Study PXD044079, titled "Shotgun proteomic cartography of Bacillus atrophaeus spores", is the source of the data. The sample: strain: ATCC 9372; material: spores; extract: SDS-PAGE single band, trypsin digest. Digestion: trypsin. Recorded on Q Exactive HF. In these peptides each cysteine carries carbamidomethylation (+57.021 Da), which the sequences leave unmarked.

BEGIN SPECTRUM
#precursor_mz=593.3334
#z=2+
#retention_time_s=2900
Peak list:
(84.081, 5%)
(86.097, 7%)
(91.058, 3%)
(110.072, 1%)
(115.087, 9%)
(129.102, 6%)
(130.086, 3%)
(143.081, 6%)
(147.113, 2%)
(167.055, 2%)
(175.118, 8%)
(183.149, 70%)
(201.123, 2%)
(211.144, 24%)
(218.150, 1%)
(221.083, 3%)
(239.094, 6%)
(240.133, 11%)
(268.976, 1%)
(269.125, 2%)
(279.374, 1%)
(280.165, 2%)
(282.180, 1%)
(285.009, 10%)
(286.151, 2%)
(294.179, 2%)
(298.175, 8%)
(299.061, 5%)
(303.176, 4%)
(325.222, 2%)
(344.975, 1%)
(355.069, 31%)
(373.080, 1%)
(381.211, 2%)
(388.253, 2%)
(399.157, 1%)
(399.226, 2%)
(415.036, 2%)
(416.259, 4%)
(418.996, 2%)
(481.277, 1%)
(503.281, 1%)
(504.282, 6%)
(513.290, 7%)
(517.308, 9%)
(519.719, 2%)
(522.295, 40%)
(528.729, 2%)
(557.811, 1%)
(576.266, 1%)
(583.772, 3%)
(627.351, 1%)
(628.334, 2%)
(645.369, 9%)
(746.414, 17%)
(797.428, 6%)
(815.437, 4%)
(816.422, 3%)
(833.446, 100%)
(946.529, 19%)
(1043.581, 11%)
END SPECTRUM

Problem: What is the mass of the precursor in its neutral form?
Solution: 1184.652 Da. Working: subtract the proton mass 1.00728 from the m/z, then multiply by 2.

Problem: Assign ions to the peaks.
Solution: 175.118 -> y1 | 303.176 -> y2 | 416.259 -> y3 | 517.308 -> y4 | 645.369 -> y5 | 746.414 -> y6 | 833.446 -> y7 | 946.529 -> y8 | 1043.581 -> y9 | 522.295 -> y9++ | 557.811 -> y10++ | 143.081 -> b2 | 240.133 -> b3 | 286.151 -> y2-NH3 | 627.351 -> y5-H2O | 628.334 -> y5-NH3 | 815.437 -> y7-H2O | 816.422 -> y7-NH3 | 513.290 -> y9-H2O++ | 115.087 -> a2 | 183.149 -> internal PI-CO | 201.123 -> internal IS | 211.144 -> internal PI | 280.165 -> internal PIS-H2O | 282.180 -> internal API | 298.175 -> internal PIS | 399.226 -> internal PIST | 86.097 -> imm(L/I)

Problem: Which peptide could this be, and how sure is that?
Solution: AAPISTQTLQR - 99%

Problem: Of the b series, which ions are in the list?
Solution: b2 and b3.